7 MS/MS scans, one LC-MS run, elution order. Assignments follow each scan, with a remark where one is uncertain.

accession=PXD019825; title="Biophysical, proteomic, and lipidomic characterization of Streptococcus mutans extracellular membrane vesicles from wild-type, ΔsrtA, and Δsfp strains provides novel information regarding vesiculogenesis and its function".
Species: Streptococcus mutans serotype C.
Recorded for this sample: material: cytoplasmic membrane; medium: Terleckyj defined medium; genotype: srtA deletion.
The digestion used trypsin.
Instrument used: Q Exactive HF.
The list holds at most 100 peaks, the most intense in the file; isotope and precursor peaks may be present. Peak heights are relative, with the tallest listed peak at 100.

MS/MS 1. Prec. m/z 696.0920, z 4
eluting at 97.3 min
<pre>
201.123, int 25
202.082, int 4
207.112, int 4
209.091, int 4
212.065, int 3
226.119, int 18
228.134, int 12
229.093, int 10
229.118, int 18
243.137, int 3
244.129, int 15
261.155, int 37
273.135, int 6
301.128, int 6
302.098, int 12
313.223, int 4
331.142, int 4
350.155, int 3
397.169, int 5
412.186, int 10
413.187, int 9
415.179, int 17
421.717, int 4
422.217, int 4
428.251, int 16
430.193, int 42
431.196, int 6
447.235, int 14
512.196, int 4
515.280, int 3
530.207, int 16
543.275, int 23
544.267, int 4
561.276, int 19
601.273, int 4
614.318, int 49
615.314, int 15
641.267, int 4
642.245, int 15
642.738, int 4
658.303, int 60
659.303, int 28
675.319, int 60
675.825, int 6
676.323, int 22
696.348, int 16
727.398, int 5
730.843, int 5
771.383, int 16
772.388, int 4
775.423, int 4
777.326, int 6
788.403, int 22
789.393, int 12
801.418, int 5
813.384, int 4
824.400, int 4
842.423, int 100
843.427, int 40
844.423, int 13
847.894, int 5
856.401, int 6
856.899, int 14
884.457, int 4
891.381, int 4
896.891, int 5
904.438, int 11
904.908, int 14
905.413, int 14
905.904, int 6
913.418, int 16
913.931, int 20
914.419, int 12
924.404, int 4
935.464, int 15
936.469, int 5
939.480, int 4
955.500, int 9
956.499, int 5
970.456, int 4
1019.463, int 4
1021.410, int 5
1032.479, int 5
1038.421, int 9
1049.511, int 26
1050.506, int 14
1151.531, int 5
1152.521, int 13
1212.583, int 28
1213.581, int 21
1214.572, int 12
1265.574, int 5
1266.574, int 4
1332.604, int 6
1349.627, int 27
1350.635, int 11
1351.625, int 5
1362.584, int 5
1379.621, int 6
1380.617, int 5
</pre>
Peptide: ALKN[+0.9840]GEIDINSFQHYNFLNNWNK with an M+1 precursor
Reliability: fairly confident
Close rivals: n/a
Calculated mass: 2779.3354 Da
Backbone bonds with an ion: 17 of 22
Measured neutral mass: 2780.339 Da (M+1 peak)
What each peak is: 261.155 = y2; 447.235 = y3; 561.276 = y4; 675.319 = y5; 788.403 = y6; 935.464 = y7; 1049.511 = y8; 1212.583 = y9; 1349.627 = y10; 856.401 = y13++; 913.418 = y14++; 313.223 = b3; 428.251 = b4; 243.137 = b5++; 614.318 = b6; 727.398 = b7; 842.423 = b8; 421.717 = b8++; 955.500 = b9; 244.129 = y2-NH3; 658.303 = y5-NH3; 771.383 = y6-NH3; 1032.479 = y8-NH3; 1332.604 = y10-NH3; 730.843 = y11-NH3++; 847.894 = y13-NH3++; 904.908 = y14-NH3++; 824.400 = b8-H2O; 201.123 = int. ID-CO; 202.082 = int. NS; 228.134 = int. IN; 229.093 = int. NN; 229.118 = int. ID; 273.135 = int. HY-CO; 301.128 = int. HY; 302.098 = int. N[+0.9840]GE; 415.179 = int. N[+0.9840]GEI; 430.193 = int. KN[+0.9840]GE; 422.217 = b8++ isotope; 431.196 = int. KN[+0.9840]GE isotope; 659.303 = y5-NH3 isotope; 676.323 = y5 isotope; 772.388 = y6-NH3 isotope; 843.427 = b8 isotope; 844.423 = b8 2nd isotope; 856.899 = y13++ isotope; 905.413 = y14-NH3++ isotope; 936.469 = y7 isotope; 956.499 = b9 isotope; 1050.506 = y8 isotope; 1213.581 = y9 isotope; 1350.635 = y10 isotope

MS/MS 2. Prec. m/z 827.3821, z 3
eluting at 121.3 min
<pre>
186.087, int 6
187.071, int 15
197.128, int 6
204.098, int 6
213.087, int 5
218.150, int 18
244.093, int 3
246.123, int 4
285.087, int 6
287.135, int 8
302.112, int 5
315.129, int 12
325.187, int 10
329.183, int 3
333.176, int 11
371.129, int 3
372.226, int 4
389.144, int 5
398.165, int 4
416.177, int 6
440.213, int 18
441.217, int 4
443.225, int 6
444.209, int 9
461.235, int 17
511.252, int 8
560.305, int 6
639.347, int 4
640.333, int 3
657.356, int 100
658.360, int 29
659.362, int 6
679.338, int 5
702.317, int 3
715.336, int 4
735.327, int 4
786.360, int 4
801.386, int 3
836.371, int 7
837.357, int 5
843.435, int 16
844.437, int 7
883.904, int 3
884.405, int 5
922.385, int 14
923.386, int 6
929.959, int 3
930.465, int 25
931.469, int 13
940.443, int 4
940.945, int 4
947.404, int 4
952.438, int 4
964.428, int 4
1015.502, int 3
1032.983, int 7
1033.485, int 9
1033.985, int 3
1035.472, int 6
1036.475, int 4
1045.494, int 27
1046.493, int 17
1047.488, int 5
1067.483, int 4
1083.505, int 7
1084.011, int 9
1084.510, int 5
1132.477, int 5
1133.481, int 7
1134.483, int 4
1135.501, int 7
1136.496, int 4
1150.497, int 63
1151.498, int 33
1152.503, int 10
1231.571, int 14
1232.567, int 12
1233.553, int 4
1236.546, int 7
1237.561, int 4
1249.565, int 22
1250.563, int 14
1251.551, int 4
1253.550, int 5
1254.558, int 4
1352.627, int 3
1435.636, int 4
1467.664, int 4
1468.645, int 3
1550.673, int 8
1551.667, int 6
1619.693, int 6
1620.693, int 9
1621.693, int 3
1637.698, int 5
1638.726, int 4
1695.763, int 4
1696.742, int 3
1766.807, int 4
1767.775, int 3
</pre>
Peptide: unknown
Measured neutral mass: 2479.124 Da

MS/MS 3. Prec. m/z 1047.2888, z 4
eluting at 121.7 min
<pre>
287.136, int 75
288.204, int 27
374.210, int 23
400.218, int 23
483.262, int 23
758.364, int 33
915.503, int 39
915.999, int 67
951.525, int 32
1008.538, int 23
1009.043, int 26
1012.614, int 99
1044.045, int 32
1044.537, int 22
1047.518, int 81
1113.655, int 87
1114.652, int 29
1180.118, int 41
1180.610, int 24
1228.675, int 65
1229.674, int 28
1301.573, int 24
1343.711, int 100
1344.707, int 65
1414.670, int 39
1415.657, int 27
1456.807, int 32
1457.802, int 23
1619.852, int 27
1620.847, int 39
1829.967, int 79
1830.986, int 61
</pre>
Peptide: TGQLTEQDWQNITLAQGTLADAPIYIDDTPGIKVTEIR with an M+1 precursor
Reliability: fairly confident
Close rivals: n/a
Calculated mass: 4184.1277 Da
Backbone bonds with an ion: 15 of 37
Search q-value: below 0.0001
Protein match: Replicative DNA helicase (dnaB, A0AAX1K1S2)
Measured neutral mass: 4185.126 Da (M+1 peak)
What each peak is: 288.204 = y2; 1012.614 = y9; 1113.655 = y10; 1228.675 = y11; 1343.711 = y12; 1456.807 = y13; 1619.852 = y14; 1829.967 = y16; 915.503 = y16++; 1008.538 = y18++; 1044.045 = y19++; 287.136 = b3; 400.218 = b4; 758.364 = b7; 1301.573 = b11; 1414.670 = b12; 483.262 = b5-H2O; 915.999 = y16++ isotope; 1009.043 = y18++ isotope; 1114.652 = y10 isotope; 1229.674 = y11 isotope; 1344.707 = y12 isotope; 1457.802 = y13 isotope; 1620.847 = y14 isotope; 1830.986 = y16 isotope

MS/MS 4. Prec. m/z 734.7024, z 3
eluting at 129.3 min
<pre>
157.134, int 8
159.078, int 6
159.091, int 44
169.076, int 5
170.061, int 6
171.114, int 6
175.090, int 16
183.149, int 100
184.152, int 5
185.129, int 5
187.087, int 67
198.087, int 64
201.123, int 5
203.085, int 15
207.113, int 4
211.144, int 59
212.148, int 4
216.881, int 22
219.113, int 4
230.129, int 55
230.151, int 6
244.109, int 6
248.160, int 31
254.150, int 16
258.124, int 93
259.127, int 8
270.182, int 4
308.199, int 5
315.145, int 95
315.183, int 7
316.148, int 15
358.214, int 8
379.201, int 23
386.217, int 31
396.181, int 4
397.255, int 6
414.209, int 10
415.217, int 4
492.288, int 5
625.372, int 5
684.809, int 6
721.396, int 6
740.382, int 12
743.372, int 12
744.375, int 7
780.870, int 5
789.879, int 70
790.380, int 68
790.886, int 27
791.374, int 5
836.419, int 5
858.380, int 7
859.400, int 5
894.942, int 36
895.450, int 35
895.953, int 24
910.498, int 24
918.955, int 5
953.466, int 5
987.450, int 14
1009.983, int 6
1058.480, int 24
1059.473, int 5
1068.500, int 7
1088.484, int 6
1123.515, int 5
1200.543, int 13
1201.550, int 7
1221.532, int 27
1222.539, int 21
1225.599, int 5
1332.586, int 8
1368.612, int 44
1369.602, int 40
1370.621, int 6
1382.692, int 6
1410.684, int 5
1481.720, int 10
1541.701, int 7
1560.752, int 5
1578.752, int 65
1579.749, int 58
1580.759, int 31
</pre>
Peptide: AWGVPLPIFYAEDGTAIMTK + a sodium ion in place of a proton (+21.982 Da) (site open)
Reliability: fairly confident
Close rivals: n/a
Protein match: Isoleucine--tRNA ligase (ileS, Q8DVD3)
Measured neutral mass: 2201.085 Da
What each peak is: 248.160 = y2; 379.201 = y3; 492.288 = y4; 836.419 = y8; 987.450 = y9; 1058.480 = y10; 1221.532 = y11; 1368.612 = y12; 684.809 = y12++; 1578.752 = y14; 789.879 = y14++; 894.942 = y16++; 258.124 = b2; 315.145 = b3; 414.209 = b4; 721.396 = b7; 1481.720 = b13; 230.151 = y2-H2O; 1560.752 = y14-H2O; 780.870 = y14-H2O++; 230.129 = a2; 386.217 = a4; 157.134 = int. AI-CO; 159.078 = int. GT; 183.149 = int. PL-CO; 185.129 = int. AI; 211.144 = int. PL; 244.109 = int. WG; 254.150 = int. GVP; 308.199 = int. PLP; 358.214 = int. PIF; 159.091 = Imm-W; 184.152 = int. PL-CO isotope; 212.148 = int. PL isotope; 259.127 = b2 isotope; 316.148 = b3 isotope; 415.217 = b4 isotope; 790.380 = y14++ isotope; 790.886 = y14++ 2nd isotope; 895.450 = y16++ isotope; 895.953 = y16++ 2nd isotope; 1222.539 = y11 isotope; 1579.749 = y14 isotope; 1580.759 = y14 2nd isotope

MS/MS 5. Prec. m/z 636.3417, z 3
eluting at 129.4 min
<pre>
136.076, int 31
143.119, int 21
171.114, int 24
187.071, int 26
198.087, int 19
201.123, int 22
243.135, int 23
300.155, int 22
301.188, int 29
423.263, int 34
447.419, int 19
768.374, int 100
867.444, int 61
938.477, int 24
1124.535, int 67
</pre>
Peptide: unassigned
Measured neutral mass: 1906.003 Da

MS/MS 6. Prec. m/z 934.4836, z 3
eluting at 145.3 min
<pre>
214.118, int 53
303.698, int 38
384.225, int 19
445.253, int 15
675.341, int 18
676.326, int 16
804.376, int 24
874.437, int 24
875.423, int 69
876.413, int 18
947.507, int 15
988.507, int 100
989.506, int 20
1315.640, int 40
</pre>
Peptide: NVLGVTFTDPITEVNNVIAQ[+0.9840]TEAQAR
Reliability: leaning
Close rivals: n/a
Measured neutral mass: 2800.429 Da
What each peak is: 445.253 = y4; 675.341 = y6; 804.376 = y7; 875.423 = y8; 988.507 = y9; 214.118 = b2; 384.225 = b4; 989.506 = y9 isotope

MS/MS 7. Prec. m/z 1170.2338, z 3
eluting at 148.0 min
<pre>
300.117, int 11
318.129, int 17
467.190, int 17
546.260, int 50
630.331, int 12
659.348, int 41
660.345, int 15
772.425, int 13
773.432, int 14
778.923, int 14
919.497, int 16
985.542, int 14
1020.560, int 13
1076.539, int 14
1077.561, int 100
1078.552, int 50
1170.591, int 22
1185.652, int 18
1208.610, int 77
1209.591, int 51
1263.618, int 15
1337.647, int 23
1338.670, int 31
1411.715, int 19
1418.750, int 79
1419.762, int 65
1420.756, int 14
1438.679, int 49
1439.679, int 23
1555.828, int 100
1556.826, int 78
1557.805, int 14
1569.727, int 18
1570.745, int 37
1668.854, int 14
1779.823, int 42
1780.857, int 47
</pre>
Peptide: ETGEIKTQEVFFGDFPLMTEMGTFIINGAER with an M+1 precursor
Reliability: fairly confident
Close rivals: n/a
Calculated mass: 3506.6738 Da
Backbone bonds with an ion: 10 of 30
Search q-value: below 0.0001
Protein match: DNA-directed RNA polymerase subunit beta (rpoB, Q8DS46)
Measured neutral mass: 3507.680 Da (M+1 peak)
What each peak is: 546.260 = y5; 659.348 = y6; 772.425 = y7; 919.497 = y8; 1020.560 = y9; 1077.561 = y10; 1208.610 = y11; 1337.647 = y12; 1438.679 = y13; 1569.727 = y14; 467.190 = int. FFGD; 660.345 = y6 isotope; 773.432 = y7 isotope; 1439.679 = y13 isotope